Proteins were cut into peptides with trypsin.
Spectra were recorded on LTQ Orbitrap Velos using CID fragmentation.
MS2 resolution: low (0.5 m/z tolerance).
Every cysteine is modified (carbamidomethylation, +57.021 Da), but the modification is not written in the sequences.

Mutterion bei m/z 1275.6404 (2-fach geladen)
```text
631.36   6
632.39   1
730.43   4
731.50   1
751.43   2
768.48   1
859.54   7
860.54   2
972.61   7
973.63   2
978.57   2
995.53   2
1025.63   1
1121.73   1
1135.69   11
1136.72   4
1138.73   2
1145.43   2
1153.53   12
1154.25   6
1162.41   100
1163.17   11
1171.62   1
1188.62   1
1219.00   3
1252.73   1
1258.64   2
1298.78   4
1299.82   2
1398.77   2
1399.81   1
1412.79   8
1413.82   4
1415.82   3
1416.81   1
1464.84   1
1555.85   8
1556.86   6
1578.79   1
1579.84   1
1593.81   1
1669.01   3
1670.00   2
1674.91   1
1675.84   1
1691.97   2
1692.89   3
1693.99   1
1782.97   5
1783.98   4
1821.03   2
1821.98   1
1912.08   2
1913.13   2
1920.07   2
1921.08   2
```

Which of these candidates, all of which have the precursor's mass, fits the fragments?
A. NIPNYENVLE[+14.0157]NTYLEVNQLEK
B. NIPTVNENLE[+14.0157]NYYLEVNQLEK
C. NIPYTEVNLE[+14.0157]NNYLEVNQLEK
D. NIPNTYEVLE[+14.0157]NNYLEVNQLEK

Candidate B. Ion types: b and y; matched: 13 for A, 22 for B, 12 for C and 12 for D.

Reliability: 90%
Labelled peaks:
* 631.36 = y5
* 632.39 = y5 M+1
* 730.43 = y6
* 731.50 = y6 M+1
* 751.43 = b7-NH3
* 768.48 = b7
* 859.54 = y7
* 860.54 = y7 M+1
* 972.61 = y8
* 973.63 = y8 M+1
* 978.57 = b9-NH3
* 1135.69 = y9
* 1136.72 = y9 M+1
* 1153.53 = y19-H2O++ or y19-NH3++
* 1162.41 = y19++
* 1252.73 = b11
* 1298.78 = y10
* 1299.82 = y10 M+1
* 1398.77 = b12-NH3
* 1399.81 = b12-NH3 M+1
* 1412.79 = y11
* 1413.82 = y11 M+1
* 1415.82 = b12
* 1416.81 = b12 M+1
* 1555.85 = y12
* 1556.86 = y12 M+1
* 1578.79 = b13
* 1579.84 = b13 M+1
* 1669.01 = y13
* 1670.00 = y13 M+1
* 1691.97 = b14
* 1692.89 = b14 M+1
* 1782.97 = y14
* 1783.98 = y14 M+1
* 1912.08 = y15
* 1913.13 = y15 M+1
* 1920.07 = b16
* 1921.08 = b16 M+1